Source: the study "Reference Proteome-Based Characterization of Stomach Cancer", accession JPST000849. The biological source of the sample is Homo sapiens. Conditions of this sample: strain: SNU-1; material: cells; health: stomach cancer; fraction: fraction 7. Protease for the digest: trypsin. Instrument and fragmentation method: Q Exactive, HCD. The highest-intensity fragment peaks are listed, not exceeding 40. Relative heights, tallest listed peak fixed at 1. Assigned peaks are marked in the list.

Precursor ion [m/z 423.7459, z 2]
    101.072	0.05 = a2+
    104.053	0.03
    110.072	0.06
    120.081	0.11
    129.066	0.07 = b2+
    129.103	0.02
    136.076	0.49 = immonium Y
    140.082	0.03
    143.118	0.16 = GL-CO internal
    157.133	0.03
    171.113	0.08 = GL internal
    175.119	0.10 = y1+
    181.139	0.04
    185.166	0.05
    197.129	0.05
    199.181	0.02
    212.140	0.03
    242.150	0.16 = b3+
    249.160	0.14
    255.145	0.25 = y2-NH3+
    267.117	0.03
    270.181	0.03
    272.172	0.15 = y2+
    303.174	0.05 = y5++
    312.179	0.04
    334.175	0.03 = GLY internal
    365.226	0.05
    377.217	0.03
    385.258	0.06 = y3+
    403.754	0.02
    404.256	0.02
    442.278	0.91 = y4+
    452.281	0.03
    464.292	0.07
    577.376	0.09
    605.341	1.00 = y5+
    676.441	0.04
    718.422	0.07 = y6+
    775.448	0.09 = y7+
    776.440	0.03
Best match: AGLYGLPR
Confidence in the match: 0.99
Modified residues: none; Chemical formula: C39H63N11O10; Theoretical neutral mass: 845.4759 Da; Mass error: +1.5 ppm; Intensity explained: 77%; Bonds covered: 7 of 7; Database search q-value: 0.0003; Protein match: Fatty acid synthase (FASN, P49327); Protein positions: 42-49; Organism: Homo sapiens; Residues whose order the peaks leave open: none